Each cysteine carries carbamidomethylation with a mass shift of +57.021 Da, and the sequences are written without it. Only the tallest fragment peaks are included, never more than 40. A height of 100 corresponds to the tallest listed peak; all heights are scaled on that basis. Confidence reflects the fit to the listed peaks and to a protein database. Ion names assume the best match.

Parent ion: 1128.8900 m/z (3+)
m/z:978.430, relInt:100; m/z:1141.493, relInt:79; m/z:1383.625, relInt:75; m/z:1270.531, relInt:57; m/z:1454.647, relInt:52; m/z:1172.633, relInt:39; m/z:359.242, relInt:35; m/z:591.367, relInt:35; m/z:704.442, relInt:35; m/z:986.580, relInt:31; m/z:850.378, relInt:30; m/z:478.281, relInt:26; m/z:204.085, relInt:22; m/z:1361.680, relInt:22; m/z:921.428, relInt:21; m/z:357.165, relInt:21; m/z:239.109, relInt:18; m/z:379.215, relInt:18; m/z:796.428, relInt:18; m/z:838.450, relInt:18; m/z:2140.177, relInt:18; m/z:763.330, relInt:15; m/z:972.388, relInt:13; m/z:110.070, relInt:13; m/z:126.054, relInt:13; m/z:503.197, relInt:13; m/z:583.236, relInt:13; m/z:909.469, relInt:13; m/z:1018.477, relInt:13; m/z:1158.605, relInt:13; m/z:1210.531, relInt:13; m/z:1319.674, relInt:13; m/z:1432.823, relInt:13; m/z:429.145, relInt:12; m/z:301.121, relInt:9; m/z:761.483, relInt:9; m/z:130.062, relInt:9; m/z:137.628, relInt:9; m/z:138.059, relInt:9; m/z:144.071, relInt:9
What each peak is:
imm H: 110.070
y3: 359.242
b5: 478.281
b6: 591.367
b7: 704.442
y6: 763.330
y7: 850.378
b19++: 909.469
y8: 921.428
y9: 978.430
b11: 986.580
y10: 1141.493
b13: 1172.633
y11: 1270.531
b14: 1319.674
y12: 1383.625
y13: 1454.647
ID: VLGAHIIGPGAGEM[Oxidation]INEAALALEYGASCEDIAR [confident]
Precursor error: -0.2 ppm
Backbone bonds with an ion: 16 of 32
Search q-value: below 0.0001
Observed mass: 3383.648 Da
Order not fixed by the main ion series: V1-H5, G8-A11, G12-E13, I15-A19, C28-D30, I31-R33

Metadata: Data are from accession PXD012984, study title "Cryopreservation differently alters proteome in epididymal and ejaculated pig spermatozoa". The sample was obtained from Sus scrofa domesticus. Recorded for this sample: material: spermatozoa. Digestion: trypsin. Source instrument: TripleTOF 5600.